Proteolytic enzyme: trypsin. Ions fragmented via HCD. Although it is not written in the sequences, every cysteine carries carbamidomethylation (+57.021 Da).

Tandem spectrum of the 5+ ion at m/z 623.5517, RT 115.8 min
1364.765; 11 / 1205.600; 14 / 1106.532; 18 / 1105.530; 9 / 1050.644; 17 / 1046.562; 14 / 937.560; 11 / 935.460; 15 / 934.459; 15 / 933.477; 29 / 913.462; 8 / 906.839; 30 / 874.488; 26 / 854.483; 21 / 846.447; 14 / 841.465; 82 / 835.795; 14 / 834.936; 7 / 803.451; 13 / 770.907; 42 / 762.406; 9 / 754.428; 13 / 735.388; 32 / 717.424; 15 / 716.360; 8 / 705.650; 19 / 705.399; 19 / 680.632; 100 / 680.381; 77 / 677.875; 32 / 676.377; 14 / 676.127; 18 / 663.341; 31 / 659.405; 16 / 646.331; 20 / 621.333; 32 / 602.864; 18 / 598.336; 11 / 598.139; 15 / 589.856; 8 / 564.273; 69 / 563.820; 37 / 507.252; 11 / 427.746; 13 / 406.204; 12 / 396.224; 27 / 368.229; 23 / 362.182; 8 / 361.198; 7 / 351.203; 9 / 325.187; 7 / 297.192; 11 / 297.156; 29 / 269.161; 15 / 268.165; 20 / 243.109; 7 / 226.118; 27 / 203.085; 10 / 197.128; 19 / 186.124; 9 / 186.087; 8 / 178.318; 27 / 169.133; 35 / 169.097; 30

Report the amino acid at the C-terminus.
Arginine, i.e. R.

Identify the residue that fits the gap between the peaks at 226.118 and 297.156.
Difference 71.038, in line with alanine (A) (residue mass 71.037).

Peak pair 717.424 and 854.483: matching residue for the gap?
The separation is 137.059, consistent with histidine (H) at residue mass 137.059.

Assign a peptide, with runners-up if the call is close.
AGPAVPVNFLRPIIQADLDSGKHTQIVTR (prob. 99%)

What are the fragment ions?
y22^3 841.47
y14^2 770.91
y10^2 563.82
y11^2 621.33
y13^2 735.39
y12^2 677.88
y24^3 906.84
b4 297.16
b5 396.22
b3 226.12
y23^3 874.49
a5 368.23
y7 854.48
int PAV 268.17
y6 717.42
a4 269.16
y20^3 754.43
y7^2 427.75
y21^3 803.45
int GPAV 325.19
y15^2 834.94

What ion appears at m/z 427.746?
Assignment for m/z 427.746: y7^2, i.e. the last 7 residues (HTQIVTR), charge 2+.